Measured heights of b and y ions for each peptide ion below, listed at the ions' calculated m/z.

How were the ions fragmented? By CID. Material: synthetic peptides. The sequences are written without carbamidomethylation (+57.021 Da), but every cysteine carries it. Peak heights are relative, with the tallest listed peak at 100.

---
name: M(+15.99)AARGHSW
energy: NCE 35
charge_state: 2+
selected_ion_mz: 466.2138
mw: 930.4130
MZ: [364.169,640.298,292.129,446.218,205.097,320.653,713.348,727.330,642.311,219.080,429.188,243.608,392.696,784.385,223.613,290.117,321.659,486.210,503.239,357.178]
RelativeIntensity: [100,99,64,34,21,17,17,15,12,7,6,4,4,3,2,2,2,2,2,1]
annotation: ["b(7)^2","b(6)","y(2)","b(4)","y(1)","b(6)^2","y(6)","b(7)","y(5)","b(2)","y(3)","y(4)^2","y(7)^2","y(7)","b(4)^2","b(3)","y(5)^2","y(4)","b(5)","y(6)^2"]

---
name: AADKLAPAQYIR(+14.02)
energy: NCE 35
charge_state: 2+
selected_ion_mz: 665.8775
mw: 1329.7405
MZ: [761.430,832.468,570.325,945.552,499.287,537.327,386.203,594.840,571.814,1142.620,465.282,593.341,630.359,866.473,258.108]
RelativeIntensity: [100,78,45,40,29,15,10,9,5,4,3,2,2,2,1]
annotation: ["y(6)","y(7)","b(6)","y(8)","b(5)","y(9)^2","b(4)","y(10)^2","b(11)^2","b(11)","y(3)","y(4)","y(11)^2","b(9)","b(3)"]

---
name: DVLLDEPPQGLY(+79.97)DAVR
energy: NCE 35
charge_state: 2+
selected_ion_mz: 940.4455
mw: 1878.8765
MZ: [1195.551,685.340,598.279,833.398,873.387,776.856,1439.620,703.281,1098.498,1177.610,1324.593,328.187,441.271,556.298,1007.504,662.800,816.365,460.251,549.753,720.314,782.393,879.446,1064.526,1420.640,1552.704,1705.772,345.224,882.932,1606.704]
RelativeIntensity: [100,30,29,15,11,10,10,9,9,6,6,5,5,4,4,3,3,2,2,2,2,2,2,2,2,2,1,1,1]
annotation: ["y(10)","b(6)","y(10)^2","y(14)^2","y(7)","y(13)^2","y(12)","y(5)","y(9)","b(11)","y(11)","b(3)","b(4)","b(5)","b(9)","y(11)^2","y(6)","y(4)","y(9)^2","y(12)^2","b(7)","b(8)","b(10)","b(12)","y(13)","b(15)","y(3)","y(15)^2","b(14)"]

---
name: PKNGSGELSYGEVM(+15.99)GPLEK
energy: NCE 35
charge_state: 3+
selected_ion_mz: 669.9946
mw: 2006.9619
MZ: [975.482,543.314,690.349,569.776,789.417,610.283,931.435,659.817,870.432,733.335,783.400,918.460,486.292,613.292,866.914,395.212,517.251,1033.495,1138.545,488.244,761.846,545.762,762.866,226.155,834.893,1219.559,1225.577,392.203,276.155,397.219,345.678,541.273,734.355,891.914,1090.516,340.198,389.239,435.719,459.734,806.382,955.962,243.650,484.251,810.372,272.160,335.661,1318.627,1338.661,242.629]
RelativeIntensity: [100,97,89,58,56,46,46,44,35,34,28,28,27,23,20,17,17,17,17,14,13,12,12,9,9,9,9,8,7,7,6,6,6,6,6,5,4,4,4,4,4,3,3,3,2,2,2,2,1]
annotation: ["y(9)","y(5)","y(6)","y(10)^2","y(7)","b(12)^2","b(18)^2","b(13)^2","b(9)","b(14)^2","b(8)","y(8)","y(4)","y(11)^2","b(17)^2","y(7)^2","b(10)^2","b(10)","y(10)","y(9)^2","b(15)^2","b(11)^2","y(14)^2","b(2)","y(16)^2","b(12)","y(11)","b(8)^2","y(2)","b(4)","y(6)^2","b(6)","y(13)^2","y(17)^2","b(11)","b(3)","y(3)","b(9)^2","y(8)^2","y(15)^2","y(18)^2","y(4)^2","b(5)","b(16)^2","y(5)^2","b(7)^2","b(13)","y(12)","b(5)^2"]

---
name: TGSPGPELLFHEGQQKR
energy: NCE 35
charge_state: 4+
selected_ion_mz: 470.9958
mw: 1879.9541
MZ: [545.958,574.969,494.600,431.272,513.607,515.265,246.108,462.249,419.235,568.790,571.807,159.076,441.731,593.976,628.349,381.540,741.397]
RelativeIntensity: [100,28,16,10,7,7,6,6,4,4,4,3,3,3,3,1,1]
annotation: ["y(14)^3","y(15)^3","y(12)^3","y(3)","y(13)^3","y(8)^2","b(3)","y(11)^3","y(10)^3","b(11)^2","y(9)^2","b(2)","y(7)^2","y(16)^3","y(10)^2","y(9)^3","y(12)^2"]

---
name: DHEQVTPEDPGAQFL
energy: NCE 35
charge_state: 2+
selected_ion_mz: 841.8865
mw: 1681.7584
MZ: [973.463,710.310,776.339,1051.433,632.340,1074.510,609.263,702.805,936.406,747.367,1404.603,1276.544,510.194,279.170,407.229,638.776,1173.579,1205.507,382.136]
RelativeIntensity: [100,73,60,58,50,31,28,19,18,17,11,10,5,3,2,2,2,2,1]
annotation: ["y(9)","b(6)","b(14)^2","b(9)","y(6)","y(10)","b(5)","b(13)^2","b(8)","y(7)","b(13)","b(12)","b(4)","y(2)","y(3)","b(12)^2","y(11)","b(11)","b(3)"]

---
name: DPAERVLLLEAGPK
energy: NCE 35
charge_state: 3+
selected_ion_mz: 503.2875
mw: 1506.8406
MZ: [648.388,447.756,614.351,391.214,727.435,612.869,668.336,372.224,781.420,334.672,364.221,569.268,894.504,213.087,307.679,548.348,284.124,301.187,420.763,840.519,285.138,568.819,604.338,413.167,696.914,244.166,632.848,470.297]
RelativeIntensity: [100,95,91,71,71,69,29,23,20,19,16,14,12,11,11,11,10,10,9,9,5,5,5,4,4,3,3,2]
annotation: ["y(12)^2","b(8)^2","y(6)","b(7)^2","y(7)","y(11)^2","b(6)","y(4)","b(7)","b(6)^2","y(7)^2","b(5)","b(8)","b(2)","y(6)^2","y(10)^2","b(3)","y(3)","y(8)^2","y(8)","b(5)^2","b(10)^2","b(11)^2","b(4)","y(13)^2","y(2)","b(12)^2","y(9)^2"]

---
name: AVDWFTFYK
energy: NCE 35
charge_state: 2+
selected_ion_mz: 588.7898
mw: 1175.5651
MZ: [1006.467,705.361,891.440,558.292,472.219,503.737,457.245,619.287,286.140,1030.467,720.335,310.176,171.113,867.404,553.271]
RelativeIntensity: [100,28,20,18,11,11,9,9,8,7,6,5,4,4,3]
annotation: ["y(7)","y(5)","y(6)","y(4)","b(4)","y(7)^2","y(3)","b(5)","b(3)","b(8)","b(6)","y(2)","b(2)","b(7)","y(8)^2"]

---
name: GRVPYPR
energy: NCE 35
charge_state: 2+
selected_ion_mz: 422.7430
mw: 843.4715
MZ: [532.288,573.314,631.356,214.130,175.119,272.172,313.198,670.367,266.648,410.251,394.232,316.182,435.235,335.687]
RelativeIntensity: [100,62,50,27,14,12,12,12,11,10,9,5,5,3]
annotation: ["y(4)","b(5)","y(5)","b(2)","y(1)","y(2)","b(3)","b(6)","y(4)^2","b(4)","y(6)^2","y(5)^2","y(3)","b(6)^2"]

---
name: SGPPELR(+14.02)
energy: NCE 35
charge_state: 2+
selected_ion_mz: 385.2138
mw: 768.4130
MZ: [313.187,528.314,625.367,242.114,341.698,189.135,302.219]
RelativeIntensity: [100,10,4,3,2,1,1]
annotation: ["y(5)^2","y(4)","y(5)","b(3)","y(6)^2","y(1)","y(2)"]

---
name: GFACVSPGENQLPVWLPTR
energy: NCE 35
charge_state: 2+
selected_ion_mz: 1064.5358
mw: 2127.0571
MZ: [868.504,1506.806,1260.568,1593.838,1755.852,373.219,486.303,672.383,1642.768,622.265,981.588,753.907,1223.690,1456.689,797.423,926.972,905.382,962.491,1147.484,535.233,1019.425,1109.647,1409.754,1692.907,771.451,436.165,719.318,846.957,1036.025,1352.732,1953.953]
RelativeIntensity: [100,88,51,41,34,24,22,22,20,15,15,14,14,14,13,10,8,7,7,6,5,5,5,5,3,2,2,2,2,2,2]
annotation: ["y(7)","y(13)","b(12)","y(14)","b(16)","y(3)","y(4)","y(5)","b(15)","b(6)","y(8)","y(13)^2","y(10)","b(14)","y(14)^2","y(16)^2","b(9)","y(17)^2","b(11)","b(5)","b(10)","y(9)","y(12)","y(15)","y(6)","b(4)","b(7)","y(15)^2","y(18)^2","y(11)","b(18)"]